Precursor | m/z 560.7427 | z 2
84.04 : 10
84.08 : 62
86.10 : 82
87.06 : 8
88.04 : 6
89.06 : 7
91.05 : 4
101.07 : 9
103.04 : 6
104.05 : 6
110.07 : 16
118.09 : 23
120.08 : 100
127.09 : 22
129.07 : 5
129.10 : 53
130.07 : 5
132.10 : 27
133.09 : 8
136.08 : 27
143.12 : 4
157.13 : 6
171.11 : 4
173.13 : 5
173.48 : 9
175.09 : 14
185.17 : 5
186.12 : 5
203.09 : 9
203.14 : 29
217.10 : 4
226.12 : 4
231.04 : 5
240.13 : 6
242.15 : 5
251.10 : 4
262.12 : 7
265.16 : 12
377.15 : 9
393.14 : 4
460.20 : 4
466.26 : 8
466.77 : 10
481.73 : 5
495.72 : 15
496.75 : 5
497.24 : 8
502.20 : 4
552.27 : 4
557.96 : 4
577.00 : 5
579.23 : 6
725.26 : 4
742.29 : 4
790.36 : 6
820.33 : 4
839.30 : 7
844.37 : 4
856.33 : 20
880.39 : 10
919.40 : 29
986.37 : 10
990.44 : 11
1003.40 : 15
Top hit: AMFNDYNFV
Confidence: confident, 98%
Elemental formula: C52H69N11O15S
Calculated mass: 1119.4695 Da
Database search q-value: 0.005
Source protein: S-adenosylmethionine decarboxylase proenzyme (AMD1, P17707)
Organism: Homo sapiens
Neutral mass: 1119.471 Da
Residues the ladder does not order: A1-M2, F3-D5
Peak labels:
imm N	87.06
imm D	88.04
imm M	104.05
y1	118.09
imm F	120.08
imm Y	136.08
a2	175.09
b2	203.09
y2	265.16
internal FND	377.15
internal NDY	393.14
b5	579.23
b6-NH3	725.26
b6	742.29
b7-NH3	839.30
b7	856.33
b8-NH3	986.37
b8	1003.40

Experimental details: The biological source of the sample is Homo sapiens. Sample conditions: run type: fraction series; strain: SK-N-MC expressing HLA-A*02:01; material: cells; health: Ewing sarcoma; treatment: interferon gamma; dose: 100 IU/mL; time: 24 h; extract: HLA class I peptides (bb7.2 immunoprecipitation); fraction: 7. Proteolytic digestion was not part of the sample preparation. Precursors were fragmented using HCD; instrument: Orbitrap Fusion.